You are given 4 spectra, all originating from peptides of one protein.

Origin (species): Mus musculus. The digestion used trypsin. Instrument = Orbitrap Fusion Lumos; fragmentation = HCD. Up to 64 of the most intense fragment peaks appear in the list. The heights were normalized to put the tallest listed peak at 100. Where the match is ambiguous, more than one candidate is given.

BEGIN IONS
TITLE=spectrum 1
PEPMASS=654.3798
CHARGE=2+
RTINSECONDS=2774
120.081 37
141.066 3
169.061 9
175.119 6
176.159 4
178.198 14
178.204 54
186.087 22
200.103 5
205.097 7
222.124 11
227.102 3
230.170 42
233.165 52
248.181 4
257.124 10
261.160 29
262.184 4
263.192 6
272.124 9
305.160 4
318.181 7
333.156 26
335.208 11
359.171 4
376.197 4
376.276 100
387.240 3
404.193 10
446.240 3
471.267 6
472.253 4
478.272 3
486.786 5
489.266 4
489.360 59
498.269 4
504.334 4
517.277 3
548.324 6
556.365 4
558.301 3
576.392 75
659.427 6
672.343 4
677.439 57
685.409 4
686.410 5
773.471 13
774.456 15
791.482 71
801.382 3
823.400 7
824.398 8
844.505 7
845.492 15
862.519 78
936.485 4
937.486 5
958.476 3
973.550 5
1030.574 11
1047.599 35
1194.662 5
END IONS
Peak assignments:
376.276	y1
489.360	y2
576.392	y3
677.439	y4
791.482	y5
862.519	y6
1047.599	y8
1194.662	y9
261.160	b2
318.181	b3
446.240	b4
517.277	b5
659.427	y4-H2O
773.471	y5-H2O
774.456	y5-NH3
387.240	y5-H2O^2
844.505	y6-H2O
845.492	y6-NH3
973.550	y7-NH3
486.786	y7-H2O^2
1030.574	y8-NH3
801.382	b8-H2O
233.165	a2
186.087	internal GQ
200.103	internal QA
205.097	internal FG
257.124	internal GQA
333.156	internal FGQ
404.193	internal FGQA
120.081	immonium F
230.170	tag ion
First choice: IFGQANTSLK[TMT6plex]
Match confidence: 0.99

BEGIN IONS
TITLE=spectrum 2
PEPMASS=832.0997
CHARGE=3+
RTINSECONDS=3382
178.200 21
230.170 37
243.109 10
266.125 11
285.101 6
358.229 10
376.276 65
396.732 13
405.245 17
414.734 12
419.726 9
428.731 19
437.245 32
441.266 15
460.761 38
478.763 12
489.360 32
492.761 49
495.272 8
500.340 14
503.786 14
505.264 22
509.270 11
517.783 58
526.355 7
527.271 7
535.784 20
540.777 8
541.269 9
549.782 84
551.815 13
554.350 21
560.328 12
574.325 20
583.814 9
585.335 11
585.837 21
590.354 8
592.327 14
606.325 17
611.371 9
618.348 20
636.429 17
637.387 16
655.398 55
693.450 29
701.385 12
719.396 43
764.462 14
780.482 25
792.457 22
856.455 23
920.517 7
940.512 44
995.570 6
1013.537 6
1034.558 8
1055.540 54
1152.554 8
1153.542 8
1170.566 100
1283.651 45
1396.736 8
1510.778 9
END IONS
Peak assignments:
376.276	y1
489.360	y2
636.429	y3
693.450	y4
780.482	y5
940.512	y6
1055.540	y7
1170.566	y8
1283.651	y9
1396.736	y10
1510.778	y11
358.229	b2
505.264	b3
618.348	b4
719.396	b5
856.455	b6
428.731	b6^2
492.761	b7^2
549.782	b8^2
606.325	b9^2
1152.554	y8-H2O
1153.542	y8-NH3
441.266	b3-CH4SO
554.350	b4-CH4SO
655.398	b5-CH4SO
701.385	b5-H2O
792.457	b6-CH4SO
419.726	b6-H2O^2
920.517	b7-CH4SO
1034.558	b8-CH4SO
540.777	b8-H2O^2
541.269	b8-NH3^2
590.354	a4
243.109	internal QN
266.125	internal HQ
230.170	tag ion
First choice: [TMT6plex]-GAM[Oxidation]ITHQNIIN[Deamidated]DC[Carbamidomethyl]SGFIK[TMT6plex]
Match confidence: 0.99

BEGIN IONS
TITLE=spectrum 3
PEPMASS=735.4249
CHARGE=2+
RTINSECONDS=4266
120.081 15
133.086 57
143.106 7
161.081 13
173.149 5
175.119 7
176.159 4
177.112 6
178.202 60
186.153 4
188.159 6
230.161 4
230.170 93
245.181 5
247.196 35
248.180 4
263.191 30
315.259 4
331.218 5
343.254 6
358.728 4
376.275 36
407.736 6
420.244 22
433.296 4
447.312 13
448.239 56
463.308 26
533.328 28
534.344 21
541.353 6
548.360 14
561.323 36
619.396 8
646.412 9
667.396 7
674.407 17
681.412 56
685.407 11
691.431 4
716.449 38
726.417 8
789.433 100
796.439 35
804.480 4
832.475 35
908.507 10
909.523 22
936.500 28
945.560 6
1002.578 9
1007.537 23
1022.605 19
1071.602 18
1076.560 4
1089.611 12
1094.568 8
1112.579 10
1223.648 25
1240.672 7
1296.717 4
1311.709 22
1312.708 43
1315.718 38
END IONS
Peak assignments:
376.275	y1
463.308	y2
534.344	y3
681.412	y4
796.439	y5
909.523	y6
1022.605	y7
448.239	b1
561.323	b2
674.407	b3
789.433	b4
936.500	b5
1007.537	b6
1094.568	b7
1076.560	b7-H2O
420.244	a1
533.328	a2
646.412	a3
908.507	a5
726.417	parent-H2O^2
120.081	immonium F
230.170	tag ion
First choice: [TMT6plex]-W[Dioxidation]LLDFASK[TMT6plex]
Match confidence: 0.90

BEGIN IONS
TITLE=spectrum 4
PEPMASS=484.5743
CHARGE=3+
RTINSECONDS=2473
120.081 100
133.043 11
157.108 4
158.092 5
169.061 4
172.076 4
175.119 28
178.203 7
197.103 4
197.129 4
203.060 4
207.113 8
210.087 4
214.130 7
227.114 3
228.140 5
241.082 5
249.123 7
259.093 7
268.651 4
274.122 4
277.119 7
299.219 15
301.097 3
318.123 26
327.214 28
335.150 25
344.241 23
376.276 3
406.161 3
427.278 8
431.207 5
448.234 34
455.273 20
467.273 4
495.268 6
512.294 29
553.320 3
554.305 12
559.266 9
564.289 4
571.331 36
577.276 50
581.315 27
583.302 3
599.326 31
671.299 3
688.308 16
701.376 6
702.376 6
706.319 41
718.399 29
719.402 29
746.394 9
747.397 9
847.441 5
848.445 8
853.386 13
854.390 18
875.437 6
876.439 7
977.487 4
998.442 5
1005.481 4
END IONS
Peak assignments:
175.119	y1
335.150	y2
448.234	y3
577.276	y4
706.319	y5
853.386	y6
214.130	b2
327.214	b3
455.273	b4
228.140	b4^2
512.294	b5
599.326	b6
746.394	b7
875.437	b8
157.108	y1-H2O
158.092	y1-NH3
318.123	y2-NH3
431.207	y3-NH3
559.266	y4-H2O
688.308	y5-H2O
197.103	b2-NH3
495.268	b5-NH3
581.315	b6-H2O
299.219	a3
427.278	a4
571.331	a6
718.399	a7
847.441	a8
241.082	internal EE-H2O
249.123	internal FE-CO
259.093	internal EE
274.122	internal LC[Carbamidomethyl]
277.119	internal FE
406.161	internal FEE
120.081	immonium F
133.043	immonium C(cam)
First choice: RGLQGSFEELC[Carbamidomethyl]R
Match confidence: 0.99

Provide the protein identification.
Long-chain-fatty-acid--CoA ligase 1 (Acsl1, P41216).

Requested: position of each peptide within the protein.
GAMITHQNIINDCSGFIK (286-303), IFGQANTSLK (378-387), WLLDFASK (389-396), RGLQGSFEELCR (616-627).

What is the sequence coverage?
They cover 7% of the protein, 48 of its 699 residues.